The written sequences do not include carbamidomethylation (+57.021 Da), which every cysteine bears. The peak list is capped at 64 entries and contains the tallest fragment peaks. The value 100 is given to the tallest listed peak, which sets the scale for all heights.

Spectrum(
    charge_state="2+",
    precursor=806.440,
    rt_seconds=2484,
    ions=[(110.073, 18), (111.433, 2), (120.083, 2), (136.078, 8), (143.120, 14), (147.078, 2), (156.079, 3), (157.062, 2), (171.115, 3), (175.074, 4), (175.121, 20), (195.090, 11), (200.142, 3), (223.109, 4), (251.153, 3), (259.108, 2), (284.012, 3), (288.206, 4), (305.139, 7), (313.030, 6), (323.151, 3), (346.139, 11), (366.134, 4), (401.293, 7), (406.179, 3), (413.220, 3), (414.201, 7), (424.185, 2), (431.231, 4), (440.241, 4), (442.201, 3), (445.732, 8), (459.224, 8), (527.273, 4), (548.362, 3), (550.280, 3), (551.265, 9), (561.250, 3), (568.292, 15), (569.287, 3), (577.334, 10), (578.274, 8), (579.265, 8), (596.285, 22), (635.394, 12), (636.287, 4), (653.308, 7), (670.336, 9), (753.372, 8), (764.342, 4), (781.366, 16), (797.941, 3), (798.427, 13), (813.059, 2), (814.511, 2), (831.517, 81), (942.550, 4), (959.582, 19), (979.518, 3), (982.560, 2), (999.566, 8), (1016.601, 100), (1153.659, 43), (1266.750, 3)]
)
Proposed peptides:
1. SSGNLHGQPVSFLLR, 0.99
Mods: none; Protein match: Arginase-2, mitochondrial (ARG2, P78540); Organism: Homo sapiens; Observed mass: 1610.865 Da; Order not shown by the fragments: G3-N4, P9-V10
Peak assignments:
- 1016.601: y_9
- 831.517: y_7
- 1153.659: y_10
- 596.285: b_6
- 175.121: y_1
- 959.582: y_8
- 110.073: immonium H
- 781.366: b_8
- 568.292: a_6
- 635.394: y_5
- 346.139: b_4
- 195.090: int HG
- 577.334: y_10 2+
- 459.224: b_5
- 578.274: b_6-H2O
- 753.372: a_8
- 999.566: y_9-NH3
- 401.293: y_3
- 653.308: b_7
- 175.074: b_2
- 431.231: a_5
- 942.550: y_8-NH3
- 288.206: y_2
- 636.287: b_7-NH3
- 764.342: b_8-NH3
- 323.151: int HGQ
- 442.201: b_5-NH3
- 251.153: int LH
- 548.362: y_4
- 1266.750: y_11
- 259.108: int SGN
- 157.062: b_2-H2O
- 120.083: immonium F
- 147.078: a_2

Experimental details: The origin of the sample is Homo sapiens. Fragmentation was carried out by HCD.